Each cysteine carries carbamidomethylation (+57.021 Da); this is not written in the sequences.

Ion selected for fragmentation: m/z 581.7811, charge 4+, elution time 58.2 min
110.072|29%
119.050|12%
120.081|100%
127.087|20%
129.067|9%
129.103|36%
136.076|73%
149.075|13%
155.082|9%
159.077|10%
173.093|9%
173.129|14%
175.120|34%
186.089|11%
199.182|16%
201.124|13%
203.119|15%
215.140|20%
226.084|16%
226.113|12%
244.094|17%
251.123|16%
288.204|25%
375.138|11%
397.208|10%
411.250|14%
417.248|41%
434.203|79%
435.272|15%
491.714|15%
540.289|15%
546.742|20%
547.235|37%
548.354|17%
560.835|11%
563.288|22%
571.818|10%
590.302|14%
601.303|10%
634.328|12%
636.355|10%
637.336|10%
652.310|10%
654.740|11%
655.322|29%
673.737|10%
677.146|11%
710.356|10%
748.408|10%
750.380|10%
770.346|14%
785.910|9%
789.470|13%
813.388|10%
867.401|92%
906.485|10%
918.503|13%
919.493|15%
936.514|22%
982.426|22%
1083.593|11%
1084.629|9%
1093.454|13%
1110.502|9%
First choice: ILAHLTGTEFMQDPDDEHVR
Reliability: 0.99
Not ruled out: none
Formula: C100H154N28O34S; Monoisotopic mass: 2323.0903 Da; Precursor mass error: +2.1 ppm; Intensity explained: 54%; Backbone bonds with an ion: 12 of 19
Annotated peaks: imm H = 110.072, imm F = 120.081, internal TG = 159.077, y(1) = 175.120, a(2) = 199.182, internal LT = 215.140, internal QD = 244.094, internal MQD = 375.138, y(3) = 411.250, y(7)++ = 434.203, b(4) = 435.272, y(8)++ = 491.714, y(4) = 540.289, y(9)-H2O++ = 546.742, y(9)-NH3++ = 547.235, b(5) = 548.354, y(5) = 655.322, y(6) = 770.346, b(8)-H2O = 789.470, y(7) = 867.401, b(9)-H2O = 918.503, b(9) = 936.514, y(8) = 982.426, b(10) = 1083.593, y(9)-NH3 = 1093.454, y(9) = 1110.502

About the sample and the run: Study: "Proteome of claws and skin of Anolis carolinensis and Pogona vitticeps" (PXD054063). Organisms in this study: Anolis carolinensis and Pogona vitticeps. Tissue lysed in urea/thiourea/CHAPSO/DTT at 70 °C, homogenized, reduced, alkylated, SP3 bead cleanup, trypsin/LysC digestion, SPE; nano-LC Ultimate 3000 with Orbitrap Exploris 480 and FAIMS. Sample details: material: back skin. Cleavage enzyme: trypsin. Run on Orbitrap Exploris 480, fragmented with HCD.